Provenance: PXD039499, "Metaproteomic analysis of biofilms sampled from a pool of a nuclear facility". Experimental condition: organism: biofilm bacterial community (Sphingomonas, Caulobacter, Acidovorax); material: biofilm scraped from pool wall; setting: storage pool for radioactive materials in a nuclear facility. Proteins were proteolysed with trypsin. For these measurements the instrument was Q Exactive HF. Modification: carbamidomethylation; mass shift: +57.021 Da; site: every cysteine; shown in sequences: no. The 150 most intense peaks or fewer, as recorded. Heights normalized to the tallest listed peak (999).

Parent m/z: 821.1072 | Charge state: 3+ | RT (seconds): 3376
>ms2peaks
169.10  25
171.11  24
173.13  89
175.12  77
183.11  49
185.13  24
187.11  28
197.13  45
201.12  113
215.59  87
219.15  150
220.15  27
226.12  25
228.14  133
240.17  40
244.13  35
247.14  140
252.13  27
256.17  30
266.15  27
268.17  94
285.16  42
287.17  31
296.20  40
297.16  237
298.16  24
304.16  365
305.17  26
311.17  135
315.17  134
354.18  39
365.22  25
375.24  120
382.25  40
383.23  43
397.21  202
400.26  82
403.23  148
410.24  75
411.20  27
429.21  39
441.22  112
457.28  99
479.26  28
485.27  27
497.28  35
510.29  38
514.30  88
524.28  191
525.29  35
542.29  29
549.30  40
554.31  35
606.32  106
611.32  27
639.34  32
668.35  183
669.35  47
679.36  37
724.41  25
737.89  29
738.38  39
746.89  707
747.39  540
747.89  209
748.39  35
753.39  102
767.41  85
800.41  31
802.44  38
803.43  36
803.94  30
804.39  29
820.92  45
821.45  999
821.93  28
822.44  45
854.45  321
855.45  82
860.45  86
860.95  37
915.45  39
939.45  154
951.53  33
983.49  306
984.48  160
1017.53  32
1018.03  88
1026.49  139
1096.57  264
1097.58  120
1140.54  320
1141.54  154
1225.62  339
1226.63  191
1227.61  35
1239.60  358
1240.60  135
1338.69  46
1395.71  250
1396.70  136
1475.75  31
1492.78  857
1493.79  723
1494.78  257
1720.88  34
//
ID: AGVSIGSGIGGLPGIEIESVNLHER 0.98
Molecular formula: C106H177N31O36 | Calculated monoisotopic mass: 2460.2973 Da | Precursor error: +1.0 ppm | Bonds covered: 19 of 24 | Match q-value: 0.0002 | Stretches of unproven order: A1-V3, S7-I9
Interpreted peaks: 169.10 int VS-H2O; 171.11 int IG; 173.13 int SI-CO; 175.12 y1; 183.11 int SI-H2O; 187.11 int VS; 201.12 int SI; 226.12 int GVS-H2O; 228.14 b3; 244.13 int GVS; 268.17 int GLP; 285.16 int GIGG; 287.17 a4; 297.16 b4-H2O; 304.16 y2; 315.17 b4; 397.21 int PGIE; 410.24 b5-H2O; 441.22 y3; 457.28 a6; 485.27 b6; 510.29 int PGIEI; 554.31 y4; 611.32 b8-H2O; 639.34 int PGIEIE; 668.35 y5; 669.35 y5 iso1; 724.41 b9-H2O; 737.89 y13-H2O++; 738.38 y13-NH3++; 746.89 y13++; 747.39 y13++ iso1; 747.89 y13++ iso2; 748.39 y13++ iso3; 767.41 y6; 803.43 y14++; 854.45 y7; 855.45 y7 iso1; 860.45 y16++; 860.95 y16++ iso1; 951.53 b12-H2O; 983.49 y8; 1017.53 y20++; 1096.57 y9; 1097.58 y9 iso1; 1225.62 y10; 1226.63 y10 iso1; 1338.69 y11; 1395.71 y12; 1475.75 y13-NH3; 1492.78 y13; 1493.79 y13 iso1; 1494.78 y13 iso2